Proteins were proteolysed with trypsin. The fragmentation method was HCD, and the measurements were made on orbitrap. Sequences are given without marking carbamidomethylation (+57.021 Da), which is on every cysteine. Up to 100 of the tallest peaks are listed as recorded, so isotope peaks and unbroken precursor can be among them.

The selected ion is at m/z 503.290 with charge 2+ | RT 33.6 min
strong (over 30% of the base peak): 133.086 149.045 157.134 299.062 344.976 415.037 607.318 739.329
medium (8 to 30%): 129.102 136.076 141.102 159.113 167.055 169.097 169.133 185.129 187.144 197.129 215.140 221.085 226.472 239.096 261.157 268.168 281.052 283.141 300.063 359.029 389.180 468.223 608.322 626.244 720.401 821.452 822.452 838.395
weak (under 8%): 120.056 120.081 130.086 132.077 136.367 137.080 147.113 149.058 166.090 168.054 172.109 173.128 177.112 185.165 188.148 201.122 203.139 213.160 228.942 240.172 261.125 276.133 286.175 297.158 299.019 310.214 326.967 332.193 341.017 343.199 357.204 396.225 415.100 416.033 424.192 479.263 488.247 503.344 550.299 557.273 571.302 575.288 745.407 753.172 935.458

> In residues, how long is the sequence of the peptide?
It has 10 residues.

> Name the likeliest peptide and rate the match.
AITIGAFANK (0.99)

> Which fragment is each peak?
120.081 -> imm(F), 129.102 -> y1-H2O, 130.086 -> y1-NH3, 147.113 -> y1, 157.134 -> a2, 185.129 -> b2, 261.157 -> y2, 268.168 -> b3-H2O, 276.133 -> internal GAF, 286.175 -> b3, 332.193 -> y3, 343.199 -> internal TIGA, 479.263 -> y4, 550.299 -> y5, 607.318 -> y6, 608.322 -> y6 isotope, 720.401 -> y7, 821.452 -> y8, 822.452 -> y8 isotope

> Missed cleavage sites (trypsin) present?
No, none.